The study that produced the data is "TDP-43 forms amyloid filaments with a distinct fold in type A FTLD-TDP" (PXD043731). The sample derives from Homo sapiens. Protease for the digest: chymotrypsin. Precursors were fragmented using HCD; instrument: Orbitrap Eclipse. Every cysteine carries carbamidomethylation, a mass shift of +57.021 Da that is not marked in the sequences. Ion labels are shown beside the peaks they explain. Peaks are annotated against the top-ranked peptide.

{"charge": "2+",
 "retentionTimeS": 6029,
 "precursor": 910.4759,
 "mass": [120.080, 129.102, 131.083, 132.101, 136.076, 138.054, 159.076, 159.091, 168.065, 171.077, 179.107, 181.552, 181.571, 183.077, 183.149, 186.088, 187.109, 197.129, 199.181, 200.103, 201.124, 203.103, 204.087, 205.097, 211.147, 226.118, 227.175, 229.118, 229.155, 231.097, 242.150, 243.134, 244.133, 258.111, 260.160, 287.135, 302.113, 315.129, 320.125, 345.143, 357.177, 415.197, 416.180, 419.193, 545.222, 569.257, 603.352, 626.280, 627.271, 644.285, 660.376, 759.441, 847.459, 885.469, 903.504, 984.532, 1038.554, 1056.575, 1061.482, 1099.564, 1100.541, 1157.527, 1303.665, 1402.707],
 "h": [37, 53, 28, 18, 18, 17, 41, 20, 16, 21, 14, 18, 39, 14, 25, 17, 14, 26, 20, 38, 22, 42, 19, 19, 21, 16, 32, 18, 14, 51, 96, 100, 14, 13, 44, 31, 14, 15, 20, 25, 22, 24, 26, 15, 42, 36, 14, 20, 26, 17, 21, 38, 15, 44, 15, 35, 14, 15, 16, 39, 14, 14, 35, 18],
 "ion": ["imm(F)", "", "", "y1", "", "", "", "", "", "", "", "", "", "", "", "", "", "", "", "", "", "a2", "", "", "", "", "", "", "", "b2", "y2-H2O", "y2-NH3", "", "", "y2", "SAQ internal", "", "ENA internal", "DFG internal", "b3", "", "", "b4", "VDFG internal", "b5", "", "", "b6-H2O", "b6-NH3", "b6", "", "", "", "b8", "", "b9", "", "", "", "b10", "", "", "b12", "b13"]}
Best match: TENAEVKLVDFGVSAQL (high, 99%)
Mods: none
Formula: C80H130N20O28
Matched intensity: 47%
Bond coverage: 12 of 16
Measured neutral mass: 1818.937 Da
Order not fixed by the main ion series: T1-E2, K7-L8, F11-G12, S14-A15